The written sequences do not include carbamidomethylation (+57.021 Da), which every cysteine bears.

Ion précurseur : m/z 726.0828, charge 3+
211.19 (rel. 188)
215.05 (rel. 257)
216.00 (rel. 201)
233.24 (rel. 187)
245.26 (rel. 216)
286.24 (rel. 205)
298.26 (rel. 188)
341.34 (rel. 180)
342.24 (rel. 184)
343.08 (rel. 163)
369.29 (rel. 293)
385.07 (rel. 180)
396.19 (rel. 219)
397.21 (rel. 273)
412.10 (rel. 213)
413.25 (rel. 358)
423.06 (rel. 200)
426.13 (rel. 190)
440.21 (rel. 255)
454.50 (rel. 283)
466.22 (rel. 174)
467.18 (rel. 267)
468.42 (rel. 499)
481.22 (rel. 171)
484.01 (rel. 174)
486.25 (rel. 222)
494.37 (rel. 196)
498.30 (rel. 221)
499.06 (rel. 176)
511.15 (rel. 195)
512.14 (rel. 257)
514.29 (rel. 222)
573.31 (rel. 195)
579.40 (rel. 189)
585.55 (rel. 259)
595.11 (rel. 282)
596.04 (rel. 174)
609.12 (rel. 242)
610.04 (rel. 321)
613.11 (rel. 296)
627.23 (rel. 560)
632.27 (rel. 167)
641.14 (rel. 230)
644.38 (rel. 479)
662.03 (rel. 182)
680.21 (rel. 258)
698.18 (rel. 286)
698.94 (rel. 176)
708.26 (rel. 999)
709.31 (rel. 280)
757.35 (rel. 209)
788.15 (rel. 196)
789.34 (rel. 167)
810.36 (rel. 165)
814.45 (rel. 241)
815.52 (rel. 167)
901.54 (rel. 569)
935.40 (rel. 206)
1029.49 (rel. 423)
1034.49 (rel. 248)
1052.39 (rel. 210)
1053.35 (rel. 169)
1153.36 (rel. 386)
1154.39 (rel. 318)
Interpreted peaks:
  573.31 y5
  644.38 y6
  757.35 y7
  814.45 y8
  901.54 y9
  1029.49 y10
  342.24 b3
  935.40 b8
  468.42 b8(2+)
  1034.49 b9
  511.15 b5-17
  413.25 a4
Proposed peptides:
1. ANRVSLFM[+15.9949]VLQSGLAALLTR (very high, 99%)
PTMs: oxidation on M8
Chemical formula: C96H166N28O27S
Monoisotopic mass: 2175.2198 Da
Precursor mass error: +3.1 ppm
Intensity explained: 23%
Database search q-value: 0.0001

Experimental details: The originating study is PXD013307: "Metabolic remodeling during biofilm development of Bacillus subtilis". Derived from Bacillus subtilis subsp. subtilis NCIB 3610 = ATCC 6051 = DSM 10. Sample details: strain: NCIB 3610; material: pellicle biofilm cells; time: 32 h. The sample was digested using trypsin. Fragmentation mode: HCD. Fragment tolerance: 0.5 m/z.